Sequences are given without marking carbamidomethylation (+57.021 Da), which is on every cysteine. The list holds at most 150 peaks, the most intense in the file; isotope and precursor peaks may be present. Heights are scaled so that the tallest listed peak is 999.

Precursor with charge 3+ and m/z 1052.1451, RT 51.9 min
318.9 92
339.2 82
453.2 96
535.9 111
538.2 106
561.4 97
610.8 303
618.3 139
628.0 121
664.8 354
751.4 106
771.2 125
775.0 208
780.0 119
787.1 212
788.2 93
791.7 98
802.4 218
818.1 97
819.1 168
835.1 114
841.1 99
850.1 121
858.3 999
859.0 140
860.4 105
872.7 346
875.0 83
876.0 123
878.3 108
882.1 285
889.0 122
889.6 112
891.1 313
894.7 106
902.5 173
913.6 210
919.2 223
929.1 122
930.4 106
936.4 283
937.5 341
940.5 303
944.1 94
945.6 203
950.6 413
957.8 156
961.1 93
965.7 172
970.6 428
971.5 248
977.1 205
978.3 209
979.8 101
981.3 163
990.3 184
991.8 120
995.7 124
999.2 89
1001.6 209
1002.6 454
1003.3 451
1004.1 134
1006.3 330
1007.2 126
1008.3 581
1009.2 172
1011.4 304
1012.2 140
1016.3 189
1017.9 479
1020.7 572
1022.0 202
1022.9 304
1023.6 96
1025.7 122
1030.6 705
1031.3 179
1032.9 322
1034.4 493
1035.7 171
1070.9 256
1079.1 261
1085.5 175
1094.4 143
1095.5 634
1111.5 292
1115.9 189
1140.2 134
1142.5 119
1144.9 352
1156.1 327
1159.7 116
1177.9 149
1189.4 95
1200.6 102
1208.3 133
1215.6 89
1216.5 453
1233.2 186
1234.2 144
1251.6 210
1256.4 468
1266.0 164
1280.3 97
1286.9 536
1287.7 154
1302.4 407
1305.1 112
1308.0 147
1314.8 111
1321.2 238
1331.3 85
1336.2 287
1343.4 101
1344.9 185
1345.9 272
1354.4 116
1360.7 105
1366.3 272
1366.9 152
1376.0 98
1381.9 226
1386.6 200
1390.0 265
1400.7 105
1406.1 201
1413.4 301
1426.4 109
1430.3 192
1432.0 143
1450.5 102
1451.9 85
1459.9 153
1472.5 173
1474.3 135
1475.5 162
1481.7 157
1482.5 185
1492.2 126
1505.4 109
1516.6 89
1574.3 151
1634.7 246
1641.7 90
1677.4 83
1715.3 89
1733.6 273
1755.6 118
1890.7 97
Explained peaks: 561.4 y5, 802.4 y7 +LQ, 1085.5 y10 +PDA, 1142.5 y11 +G, 1256.4 y13 +GG, 787.1 y17²⁺, 1030.6 y21²⁺, 1216.5 y24²⁺ +QNE, 1251.6 y25²⁺ +A, 1302.4 y26²⁺ +T, 1003.3 y29³⁺ +EQF, 1095.5 b9, 1481.7 b12 +EEK, 978.3 b18²⁺, 1035.7 b20²⁺ +GG
Best match: M[+15.9949]EQFTAQNEEEKTGGMAGGGPDALQTDGLR (very strong, 99%)
Precursor mass error: +4.9 ppm
Intensity explained: 15%
Bonds covered: 13 of 29
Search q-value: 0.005
Measured neutral mass: 3153.413 Da

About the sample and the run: The sample was digested using trypsin. Fragmentation mode: CID. Low-resolution MS/MS; allow 0.5 m/z on fragment masses.